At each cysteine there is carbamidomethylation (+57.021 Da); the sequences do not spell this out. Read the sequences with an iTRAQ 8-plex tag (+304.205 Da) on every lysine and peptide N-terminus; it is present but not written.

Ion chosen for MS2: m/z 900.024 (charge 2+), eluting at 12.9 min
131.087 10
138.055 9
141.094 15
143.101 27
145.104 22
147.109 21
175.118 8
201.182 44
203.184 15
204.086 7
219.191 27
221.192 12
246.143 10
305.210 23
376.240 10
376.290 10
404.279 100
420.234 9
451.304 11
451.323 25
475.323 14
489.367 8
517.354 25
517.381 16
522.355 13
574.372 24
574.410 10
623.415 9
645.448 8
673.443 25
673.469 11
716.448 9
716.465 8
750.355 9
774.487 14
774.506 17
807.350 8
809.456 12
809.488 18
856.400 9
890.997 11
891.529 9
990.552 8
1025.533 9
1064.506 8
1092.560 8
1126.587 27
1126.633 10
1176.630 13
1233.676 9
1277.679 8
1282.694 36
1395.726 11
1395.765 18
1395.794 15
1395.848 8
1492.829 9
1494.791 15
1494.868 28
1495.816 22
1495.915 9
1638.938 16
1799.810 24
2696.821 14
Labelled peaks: 305.210 -> intact tag | 376.290 -> a1+ | 404.279 -> b1+ | 451.323 -> y1+ | 489.367 -> a2+ | 522.355 -> y2+ | 623.415 -> y3+ | 673.443 -> b4+ | 774.506 -> b5+ | 809.456 -> y5+ | 1025.533 -> y7+ | 1126.587 -> y8+ | 1176.630 -> b9+ | 1277.679 -> b10+ | 1282.694 -> y10+ | 1395.765 -> y11+
Shortlist:
* VIGVTSEGETAK (confidence 99%)
Molecular formula: C64[13C]14H135N19[15N]2O26
Calculated mass: 1798.0298 Da
Backbone bonds with an ion: 8 of 11
Neutral mass: 1798.033 Da

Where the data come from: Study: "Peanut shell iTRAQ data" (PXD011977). Species of origin: Arachis hypogaea. Conditions of this sample: run type: fraction series; material: shell; extract: high-pH reversed-phase peptide fraction; itraq channels: mixed treatment conditions. The digestion used trypsin. Which instrument? TripleTOF 5600.